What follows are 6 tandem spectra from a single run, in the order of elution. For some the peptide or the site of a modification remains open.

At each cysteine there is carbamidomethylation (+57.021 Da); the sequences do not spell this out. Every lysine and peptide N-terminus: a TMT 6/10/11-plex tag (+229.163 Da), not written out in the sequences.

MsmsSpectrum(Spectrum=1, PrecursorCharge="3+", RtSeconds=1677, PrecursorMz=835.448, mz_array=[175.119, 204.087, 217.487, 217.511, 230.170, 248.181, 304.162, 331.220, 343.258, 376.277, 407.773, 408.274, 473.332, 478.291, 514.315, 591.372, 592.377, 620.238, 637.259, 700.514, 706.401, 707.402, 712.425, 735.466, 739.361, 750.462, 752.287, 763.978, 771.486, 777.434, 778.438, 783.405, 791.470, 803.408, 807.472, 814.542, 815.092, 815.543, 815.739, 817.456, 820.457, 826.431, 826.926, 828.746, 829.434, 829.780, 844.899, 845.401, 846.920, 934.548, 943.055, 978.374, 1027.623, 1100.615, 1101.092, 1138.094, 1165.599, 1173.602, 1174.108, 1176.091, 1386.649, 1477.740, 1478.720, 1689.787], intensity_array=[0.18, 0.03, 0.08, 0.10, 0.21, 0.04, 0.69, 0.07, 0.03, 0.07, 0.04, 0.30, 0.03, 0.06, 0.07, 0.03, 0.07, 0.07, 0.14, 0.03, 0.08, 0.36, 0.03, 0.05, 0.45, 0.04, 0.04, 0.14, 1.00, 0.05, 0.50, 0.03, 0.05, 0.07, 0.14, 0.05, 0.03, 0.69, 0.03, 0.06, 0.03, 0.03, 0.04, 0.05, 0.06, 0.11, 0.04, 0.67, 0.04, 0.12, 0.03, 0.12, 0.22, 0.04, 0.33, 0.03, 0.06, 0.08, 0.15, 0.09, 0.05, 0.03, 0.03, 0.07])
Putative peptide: IKDPDAAKPEDW[Dioxidation]DER
Chance of being right: 90%
Mods: dioxidation on W12
Protein: Calreticulin (Calr, P18418)
Peak annotations: y1 = 175.119; y2 = 304.162; y4 = 637.259; y5 = 752.287; y7 = 978.374; y10^2+ = 739.361; y12 = 1689.787; y12^2+ = 845.401; b1 = 343.258; b2 = 700.514; b3 = 815.543; b3^2+ = 408.274; b5 = 1027.623; b5^2+ = 514.315; b8^2+ = 763.978; b11^2+ = 934.548; b13^2+ = 1101.092; b14^2+ = 1165.599; y4-17 = 620.238; precursor-18^3+ = 829.434; precursor-17^3+ = 829.780; int PDAAK = 712.425; intact tag = 230.170

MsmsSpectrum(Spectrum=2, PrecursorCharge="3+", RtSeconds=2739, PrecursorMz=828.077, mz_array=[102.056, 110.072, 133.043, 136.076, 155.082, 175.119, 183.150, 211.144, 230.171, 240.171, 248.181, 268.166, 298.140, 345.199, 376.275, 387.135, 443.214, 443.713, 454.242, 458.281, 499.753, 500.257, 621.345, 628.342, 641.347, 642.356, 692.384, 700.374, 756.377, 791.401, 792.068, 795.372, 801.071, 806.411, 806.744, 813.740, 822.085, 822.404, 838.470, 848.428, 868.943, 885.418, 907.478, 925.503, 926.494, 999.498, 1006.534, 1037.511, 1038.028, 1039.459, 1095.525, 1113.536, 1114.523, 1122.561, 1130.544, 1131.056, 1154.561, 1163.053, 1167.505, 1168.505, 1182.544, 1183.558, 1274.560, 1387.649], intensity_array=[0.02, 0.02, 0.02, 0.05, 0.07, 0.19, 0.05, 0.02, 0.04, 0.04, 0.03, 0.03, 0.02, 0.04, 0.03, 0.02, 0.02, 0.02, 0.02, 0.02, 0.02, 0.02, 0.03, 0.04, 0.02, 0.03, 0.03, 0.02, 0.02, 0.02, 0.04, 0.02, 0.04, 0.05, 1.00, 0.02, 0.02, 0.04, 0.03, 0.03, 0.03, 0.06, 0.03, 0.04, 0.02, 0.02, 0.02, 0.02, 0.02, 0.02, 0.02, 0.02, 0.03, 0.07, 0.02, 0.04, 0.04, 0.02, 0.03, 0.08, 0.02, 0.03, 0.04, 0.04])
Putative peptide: no confident match

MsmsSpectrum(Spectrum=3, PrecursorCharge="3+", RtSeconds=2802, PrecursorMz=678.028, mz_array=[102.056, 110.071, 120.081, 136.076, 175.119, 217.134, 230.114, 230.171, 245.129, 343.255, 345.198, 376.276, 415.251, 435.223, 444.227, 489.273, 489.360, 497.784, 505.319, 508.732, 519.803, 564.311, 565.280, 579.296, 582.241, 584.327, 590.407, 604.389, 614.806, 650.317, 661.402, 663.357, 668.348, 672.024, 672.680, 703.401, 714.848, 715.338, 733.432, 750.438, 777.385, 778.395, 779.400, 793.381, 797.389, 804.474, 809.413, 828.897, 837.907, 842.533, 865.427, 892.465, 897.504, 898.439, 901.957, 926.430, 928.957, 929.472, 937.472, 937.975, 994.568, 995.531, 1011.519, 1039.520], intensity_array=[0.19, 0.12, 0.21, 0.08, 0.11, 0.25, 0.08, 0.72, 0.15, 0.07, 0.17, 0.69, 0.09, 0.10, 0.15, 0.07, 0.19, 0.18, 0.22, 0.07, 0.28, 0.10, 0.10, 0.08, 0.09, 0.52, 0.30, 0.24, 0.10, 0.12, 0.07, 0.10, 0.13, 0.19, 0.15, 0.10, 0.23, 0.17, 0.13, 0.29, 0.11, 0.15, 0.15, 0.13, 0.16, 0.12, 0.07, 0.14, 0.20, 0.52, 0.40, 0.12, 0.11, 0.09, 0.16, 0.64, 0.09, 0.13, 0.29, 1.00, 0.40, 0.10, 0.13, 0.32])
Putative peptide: GQFSTDELVAEVEK and a sodium ion in place of a proton (+21.982 Da), position not fixed by the fragments
Chance of being right: 90%
Protein: Clathrin heavy chain 1 (Cltc, P11442)
Peak annotations: y1 = 376.276; y2 = 505.319; y3 = 604.389; y4 = 733.432; y5 = 804.474; y8^2+ = 584.327; y12^2+ = 809.413; b2 = 415.251; b6 = 865.427; precursor-18^3+ = 672.024; int E[Cation:Na]LVA = 435.223; immonium E = 102.056; immonium F = 120.081; intact tag = 230.171

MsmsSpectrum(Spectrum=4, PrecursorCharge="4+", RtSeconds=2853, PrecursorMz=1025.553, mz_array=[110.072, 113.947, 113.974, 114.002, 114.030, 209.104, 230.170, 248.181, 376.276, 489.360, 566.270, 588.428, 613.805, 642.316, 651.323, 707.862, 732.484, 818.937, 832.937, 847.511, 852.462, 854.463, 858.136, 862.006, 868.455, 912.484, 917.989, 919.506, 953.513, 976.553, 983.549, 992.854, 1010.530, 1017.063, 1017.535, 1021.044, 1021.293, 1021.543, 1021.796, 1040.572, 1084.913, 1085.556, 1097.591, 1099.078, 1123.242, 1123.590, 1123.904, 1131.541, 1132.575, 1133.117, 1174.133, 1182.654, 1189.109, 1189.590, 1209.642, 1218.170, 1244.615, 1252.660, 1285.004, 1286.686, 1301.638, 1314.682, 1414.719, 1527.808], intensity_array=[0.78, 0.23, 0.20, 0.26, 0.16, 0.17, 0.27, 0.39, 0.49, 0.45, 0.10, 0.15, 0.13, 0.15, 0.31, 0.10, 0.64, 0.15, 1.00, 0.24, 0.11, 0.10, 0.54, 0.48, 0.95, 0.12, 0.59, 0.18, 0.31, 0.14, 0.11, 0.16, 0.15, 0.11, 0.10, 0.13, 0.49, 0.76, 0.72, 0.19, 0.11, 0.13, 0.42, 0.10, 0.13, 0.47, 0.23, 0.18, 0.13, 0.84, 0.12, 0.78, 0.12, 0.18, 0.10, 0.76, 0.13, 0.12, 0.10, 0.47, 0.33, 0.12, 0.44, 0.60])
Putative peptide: Q[Ammonia-loss]TIGNSCGTIGLIHAVANNQDKLEFEDGSVLK
Chance of being right: 40%
Also possible: QTIGN[Ammonia-loss]SCGTIGLIHAVANNQDKLEFEDGSVLK 30%
These differ only in where the modification sits.
Peak annotations under the best match: y1 = 376.276; y2 = 489.360; y3 = 588.428; y5 = 732.484; y6 = 847.511; y7 = 976.553; y9 = 1252.660; y11^2+ = 862.006; y13^2+ = 983.549; y14^2+ = 1040.572; y15^2+ = 1097.591; y16^2+ = 1133.117; y17^2+ = 1182.654; y18^2+ = 1218.170; y19^2+ = 1286.686; y19^3+ = 858.136; b9 = 1131.541; b10 = 1244.615; b11 = 1301.638; b12 = 1414.719; b13 = 1527.808; b14^2+ = 832.937; b15^2+ = 868.455; b16^2+ = 917.989; b17^2+ = 953.513; b18^2+ = 1010.530; b21^2+ = 1189.109; b24^3+ = 992.854; b27^3+ = 1123.242; y17-17^2+ = 1174.133; y18-17^2+ = 1209.642; precursor-18^4+ = 1021.044; precursor-17^4+ = 1021.293; int HA = 209.104; immonium H = 110.072; intact tag = 230.170; precursor-17^4+ isotope = 1021.543; precursor-17^4+ 2nd isotope = 1021.796

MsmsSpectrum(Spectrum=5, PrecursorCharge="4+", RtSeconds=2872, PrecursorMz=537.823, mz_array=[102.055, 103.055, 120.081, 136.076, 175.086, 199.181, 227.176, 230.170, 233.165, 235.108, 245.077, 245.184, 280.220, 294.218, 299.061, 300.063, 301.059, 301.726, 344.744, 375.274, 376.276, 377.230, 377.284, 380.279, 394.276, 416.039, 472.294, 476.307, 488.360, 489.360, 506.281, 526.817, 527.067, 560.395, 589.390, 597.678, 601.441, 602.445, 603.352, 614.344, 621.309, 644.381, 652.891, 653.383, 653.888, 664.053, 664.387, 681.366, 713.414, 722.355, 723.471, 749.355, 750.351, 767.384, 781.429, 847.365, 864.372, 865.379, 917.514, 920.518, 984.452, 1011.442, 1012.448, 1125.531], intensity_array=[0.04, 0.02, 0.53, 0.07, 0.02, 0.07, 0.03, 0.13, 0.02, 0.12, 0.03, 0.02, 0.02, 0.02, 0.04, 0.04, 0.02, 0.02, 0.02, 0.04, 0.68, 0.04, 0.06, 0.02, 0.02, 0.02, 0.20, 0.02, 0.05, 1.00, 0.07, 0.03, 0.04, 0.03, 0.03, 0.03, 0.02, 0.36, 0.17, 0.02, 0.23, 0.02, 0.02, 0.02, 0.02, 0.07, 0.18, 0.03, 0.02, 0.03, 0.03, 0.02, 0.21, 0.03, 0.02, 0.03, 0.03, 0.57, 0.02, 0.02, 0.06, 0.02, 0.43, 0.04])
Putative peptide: unknown

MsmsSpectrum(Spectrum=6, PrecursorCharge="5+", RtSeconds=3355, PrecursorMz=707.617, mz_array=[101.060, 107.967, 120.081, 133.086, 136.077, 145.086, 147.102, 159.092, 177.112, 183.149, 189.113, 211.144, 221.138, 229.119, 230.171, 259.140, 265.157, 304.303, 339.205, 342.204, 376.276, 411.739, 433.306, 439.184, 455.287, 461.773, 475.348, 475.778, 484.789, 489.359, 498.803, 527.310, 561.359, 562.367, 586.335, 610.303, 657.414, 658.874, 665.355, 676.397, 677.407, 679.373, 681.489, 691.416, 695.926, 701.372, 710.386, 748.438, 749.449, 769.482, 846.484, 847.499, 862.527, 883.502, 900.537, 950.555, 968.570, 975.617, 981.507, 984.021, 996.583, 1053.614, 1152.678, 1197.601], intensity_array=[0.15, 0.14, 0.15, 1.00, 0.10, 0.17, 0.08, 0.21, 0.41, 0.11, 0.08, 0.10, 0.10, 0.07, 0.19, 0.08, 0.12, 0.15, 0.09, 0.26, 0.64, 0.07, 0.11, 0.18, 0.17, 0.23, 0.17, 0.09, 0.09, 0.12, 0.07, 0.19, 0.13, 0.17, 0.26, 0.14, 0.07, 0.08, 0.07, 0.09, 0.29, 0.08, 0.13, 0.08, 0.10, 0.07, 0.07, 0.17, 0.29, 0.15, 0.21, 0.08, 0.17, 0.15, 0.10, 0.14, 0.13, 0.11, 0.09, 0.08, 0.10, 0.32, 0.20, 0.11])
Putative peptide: QEVPLATLEPLLKPQLIEEWAN[Deamidated]SVK
Chance of being right: 75%
Peak annotations: y1 = 376.276; y2 = 475.348; y3 = 562.367; y4 = 677.407; y4^2+ = 339.205; y5 = 748.438; b3 = 586.335; b7 = 968.570; y10-17^2+ = 701.372; b7-18 = 950.555; int PLLK = 681.489; immonium W = 159.092; intact tag = 230.171

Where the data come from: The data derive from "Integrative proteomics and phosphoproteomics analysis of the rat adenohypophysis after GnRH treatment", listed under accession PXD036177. Species of origin: Rattus norvegicus. Recorded for this sample: material: adenohypophysis; multiplexed conditions: negative control and GnRH (gonadorelin) treated. Protease: trypsin. Run on Q Exactive HF, fragmented with HCD.